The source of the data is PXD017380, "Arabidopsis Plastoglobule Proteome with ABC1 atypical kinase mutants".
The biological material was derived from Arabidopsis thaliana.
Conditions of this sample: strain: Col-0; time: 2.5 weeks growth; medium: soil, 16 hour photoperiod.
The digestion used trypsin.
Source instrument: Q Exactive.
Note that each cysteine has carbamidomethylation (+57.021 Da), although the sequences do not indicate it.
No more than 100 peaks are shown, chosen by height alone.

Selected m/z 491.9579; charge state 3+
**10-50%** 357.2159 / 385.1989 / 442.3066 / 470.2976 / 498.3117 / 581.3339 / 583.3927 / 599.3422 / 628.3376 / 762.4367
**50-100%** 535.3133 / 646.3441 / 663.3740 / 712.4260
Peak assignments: y5 at 535.3133, y6 +Q at 663.3740, y7 +V at 762.4367, b3 +LKD at 357.2159, b4 +I at 470.2976, b5 +L at 583.3927, b6 +E at 712.4260, y6-NH3 at 646.3441, a4 at 442.3066
Proposed peptide: LKDILEVQTSSLK
Confidence in the match: firm
Modified residues: none; Formula: C65H116N16O22; Calculated monoisotopic mass: 1472.8450 Da; Precursor error: +4.6 ppm; Intensity explained: 82%; Bonds covered: 6 of 12; Measured neutral mass: 1472.852 Da; Order not shown by the fragments: L1-D3, T9-K13